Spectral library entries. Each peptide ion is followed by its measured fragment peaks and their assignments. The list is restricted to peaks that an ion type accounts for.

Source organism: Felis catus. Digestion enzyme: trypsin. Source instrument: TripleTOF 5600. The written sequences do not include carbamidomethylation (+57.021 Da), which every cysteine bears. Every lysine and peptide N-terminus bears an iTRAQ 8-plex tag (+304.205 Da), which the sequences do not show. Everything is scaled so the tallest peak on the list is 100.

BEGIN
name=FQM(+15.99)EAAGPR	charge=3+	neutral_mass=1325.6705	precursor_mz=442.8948
             n            m/z  abundance [%]     Annotation
-----------------------------------------------------------
             1         175.12             37            y_1
             2         255.15             40        y_2-NH3
             3         305.21             28      whole tag
             4         312.17             35        y_3-NH3
             5         329.20             35            y_3
             6         400.23             87            y_4
             7         452.28            100            b_1
             8         471.26             53            y_5
             9         580.33             47            b_2
            10         600.31             47            y_6
            11         747.35             13            y_7
            12         839.38             13        b_4-NH3
END
How sure: 0.99

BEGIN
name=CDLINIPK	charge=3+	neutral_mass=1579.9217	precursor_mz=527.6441
             n            m/z  abundance [%]     Annotation
-----------------------------------------------------------
             1         305.21             19      whole tag
             2         451.32             56            y_1
             3         465.25             12            b_1
             4         548.37             68            y_2
             5         580.26            100            b_2
             6         665.36              6            a_3
             7         693.35             32            b_3
             8         806.45              6            b_4
             9         920.48              9            b_5
END
How sure: 0.99